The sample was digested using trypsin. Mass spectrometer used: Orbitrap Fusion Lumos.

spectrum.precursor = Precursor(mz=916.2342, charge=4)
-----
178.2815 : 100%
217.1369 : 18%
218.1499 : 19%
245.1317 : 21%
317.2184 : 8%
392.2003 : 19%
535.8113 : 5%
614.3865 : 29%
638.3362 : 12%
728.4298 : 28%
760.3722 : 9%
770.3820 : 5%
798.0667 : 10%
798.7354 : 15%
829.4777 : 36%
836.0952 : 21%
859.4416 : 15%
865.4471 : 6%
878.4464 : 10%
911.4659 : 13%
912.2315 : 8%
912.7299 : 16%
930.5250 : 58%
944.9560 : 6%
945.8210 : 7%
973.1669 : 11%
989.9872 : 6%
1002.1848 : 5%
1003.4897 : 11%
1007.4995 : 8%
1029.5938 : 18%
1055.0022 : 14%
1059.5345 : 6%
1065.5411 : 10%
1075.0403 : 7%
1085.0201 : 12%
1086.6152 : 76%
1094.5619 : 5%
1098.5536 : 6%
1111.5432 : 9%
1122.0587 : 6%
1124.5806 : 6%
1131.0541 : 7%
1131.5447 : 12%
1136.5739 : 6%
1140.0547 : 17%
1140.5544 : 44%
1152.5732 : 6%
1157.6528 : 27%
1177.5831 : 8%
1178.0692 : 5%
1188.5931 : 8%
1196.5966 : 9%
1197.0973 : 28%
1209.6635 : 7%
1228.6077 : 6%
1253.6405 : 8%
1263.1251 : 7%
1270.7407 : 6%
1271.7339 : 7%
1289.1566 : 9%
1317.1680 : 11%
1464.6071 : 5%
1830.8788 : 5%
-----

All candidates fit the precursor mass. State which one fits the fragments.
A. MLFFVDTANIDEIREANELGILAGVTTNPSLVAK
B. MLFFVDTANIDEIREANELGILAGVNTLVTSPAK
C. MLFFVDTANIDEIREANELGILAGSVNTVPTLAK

MLFFVDTANIDEIREANELGILAGVTTNPSLVAK, choice A. Match counts for b and y ions: 19 for A, 15 for B and 14 for C.

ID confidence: 0.99
Fragment annotation: 1086.6152 [y11], 930.5250 [y9], 1140.5544 [b20++ iso1], 829.4777 [y8], 614.3865 [y6], 728.4298 [y7], 1157.6528 [y12], 245.1317 [b2], 218.1499 [y2], 392.2003 [b3], 217.1369 [a2], 1029.5938 [y10], 1140.0547 [b20++], 1055.0022 [b18++], 638.3362 [b5], 1131.5447 [b20-NH3++], 1317.1680 [b24++], 1111.5432 [b19++], 1196.5966 [b21++], 317.2184 [y3], 1271.7339 [y13 iso1], 1131.0541 [b20-H2O++], 1270.7407 [y13], 1152.5732 [b10], 1124.5806 [a10]